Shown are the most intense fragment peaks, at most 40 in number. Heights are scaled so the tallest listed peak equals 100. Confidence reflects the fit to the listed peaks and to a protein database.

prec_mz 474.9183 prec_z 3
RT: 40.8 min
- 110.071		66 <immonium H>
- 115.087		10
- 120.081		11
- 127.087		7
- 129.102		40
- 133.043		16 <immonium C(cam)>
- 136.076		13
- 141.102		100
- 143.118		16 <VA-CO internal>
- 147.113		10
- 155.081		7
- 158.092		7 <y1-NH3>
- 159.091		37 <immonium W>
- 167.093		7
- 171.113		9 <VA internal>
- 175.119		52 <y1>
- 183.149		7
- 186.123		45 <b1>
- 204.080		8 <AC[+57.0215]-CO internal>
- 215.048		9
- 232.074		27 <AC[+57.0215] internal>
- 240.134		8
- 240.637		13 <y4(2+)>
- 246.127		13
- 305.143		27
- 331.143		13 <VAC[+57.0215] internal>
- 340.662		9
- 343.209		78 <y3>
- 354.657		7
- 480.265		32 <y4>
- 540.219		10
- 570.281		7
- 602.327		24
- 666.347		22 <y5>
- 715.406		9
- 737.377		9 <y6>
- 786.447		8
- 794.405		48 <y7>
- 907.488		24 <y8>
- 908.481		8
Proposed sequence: [+57.0215]-KVAC[+57.0215]IGAWHPAR (favoured) / K[+57.0215]VAC[+57.0215]IGAWHPAR (outside chance)
The peaks do not settle the modification site.
Measured neutral mass: 1421.733 Da

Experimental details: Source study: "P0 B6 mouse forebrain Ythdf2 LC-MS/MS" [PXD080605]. The biological source of the sample is Mus musculus. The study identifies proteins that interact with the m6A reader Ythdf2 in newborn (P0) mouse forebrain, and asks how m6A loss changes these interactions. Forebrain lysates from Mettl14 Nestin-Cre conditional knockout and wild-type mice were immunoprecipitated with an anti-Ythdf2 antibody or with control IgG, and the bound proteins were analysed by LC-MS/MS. Sample details: strain: C57BL/6; material: forebrain; time: postnatal day 0; genotype: wild type; treatment: Ythdf2 antibody pull-down; extract: co-immunoprecipitation, in-gel digest. The protease here was trypsin. Instrument used: Q Exactive Plus. Fragmentation used: HCD.